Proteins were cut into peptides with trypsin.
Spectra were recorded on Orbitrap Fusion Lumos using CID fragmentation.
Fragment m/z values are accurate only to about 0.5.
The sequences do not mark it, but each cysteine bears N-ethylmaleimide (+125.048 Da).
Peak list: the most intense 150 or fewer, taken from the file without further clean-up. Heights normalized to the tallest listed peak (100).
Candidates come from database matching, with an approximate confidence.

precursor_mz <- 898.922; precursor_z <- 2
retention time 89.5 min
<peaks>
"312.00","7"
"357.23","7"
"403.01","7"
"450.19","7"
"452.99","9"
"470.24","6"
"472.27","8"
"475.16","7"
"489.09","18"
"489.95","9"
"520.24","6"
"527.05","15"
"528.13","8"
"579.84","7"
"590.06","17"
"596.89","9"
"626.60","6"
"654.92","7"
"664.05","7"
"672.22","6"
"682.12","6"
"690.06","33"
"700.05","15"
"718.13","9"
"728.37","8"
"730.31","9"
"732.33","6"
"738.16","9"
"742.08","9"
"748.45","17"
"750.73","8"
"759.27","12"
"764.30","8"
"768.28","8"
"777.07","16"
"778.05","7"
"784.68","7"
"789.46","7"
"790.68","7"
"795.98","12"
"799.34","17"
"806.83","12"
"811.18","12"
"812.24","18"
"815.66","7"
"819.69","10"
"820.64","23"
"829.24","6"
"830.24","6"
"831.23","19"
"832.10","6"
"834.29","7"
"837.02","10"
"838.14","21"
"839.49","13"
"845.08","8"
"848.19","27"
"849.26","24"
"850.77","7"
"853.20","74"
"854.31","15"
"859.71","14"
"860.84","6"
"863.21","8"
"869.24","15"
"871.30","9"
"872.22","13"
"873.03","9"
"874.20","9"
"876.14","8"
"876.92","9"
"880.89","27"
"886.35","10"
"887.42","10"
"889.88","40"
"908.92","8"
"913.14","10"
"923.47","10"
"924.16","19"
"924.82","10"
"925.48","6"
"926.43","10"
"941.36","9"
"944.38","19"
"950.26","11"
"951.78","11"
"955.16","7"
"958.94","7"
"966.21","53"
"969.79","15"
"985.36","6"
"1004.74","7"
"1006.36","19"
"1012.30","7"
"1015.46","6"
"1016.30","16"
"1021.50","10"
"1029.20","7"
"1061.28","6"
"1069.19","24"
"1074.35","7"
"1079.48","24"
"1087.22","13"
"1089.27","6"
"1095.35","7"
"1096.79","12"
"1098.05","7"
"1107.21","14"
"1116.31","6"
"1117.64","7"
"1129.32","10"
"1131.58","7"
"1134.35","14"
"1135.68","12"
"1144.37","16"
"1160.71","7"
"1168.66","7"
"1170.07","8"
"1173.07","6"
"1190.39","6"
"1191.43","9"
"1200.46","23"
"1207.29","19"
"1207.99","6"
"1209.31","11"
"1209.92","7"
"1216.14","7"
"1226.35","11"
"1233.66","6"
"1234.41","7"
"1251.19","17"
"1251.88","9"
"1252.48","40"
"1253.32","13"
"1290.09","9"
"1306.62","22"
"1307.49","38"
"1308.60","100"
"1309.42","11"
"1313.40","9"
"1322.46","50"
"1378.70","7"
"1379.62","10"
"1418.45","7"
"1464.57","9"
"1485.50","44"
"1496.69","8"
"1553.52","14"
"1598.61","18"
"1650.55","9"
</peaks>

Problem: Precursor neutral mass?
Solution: Neutral mass = 2 × (m/z − 1.00728) = 1795.829 Da.

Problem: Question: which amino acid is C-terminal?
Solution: Residue: lysine (K).

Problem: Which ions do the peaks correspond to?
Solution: 690.06 = y5 | 853.20 = y6 +Y | 966.21 = y7 +I | 1207.29 = y9 +QI | 1322.46 = y10 +D | 1485.50 = y11 +Y | 1598.61 = y12 +L | 312.00 = b3 +TPL | 475.16 = b4 +Y | 590.06 = b5 +D | 718.13 = b6 +Q | 831.23 = b7 +I | 944.38 = b8 +I | 1464.57 = b11 +YCE | 1650.55 = b13 +GE | 672.22 = y5-H2O | 1061.28 = y8-H2O | 1190.39 = y9-NH3 | 926.43 = b8-H2O | 1307.49 = a10 | 1079.48 = y8 or a9 | 889.88 = p-H2O++ | 832.10 = b7 isotope | 854.31 = y6 isotope

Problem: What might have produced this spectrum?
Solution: TPLYDQIIYCEGEK
How sure: 0.99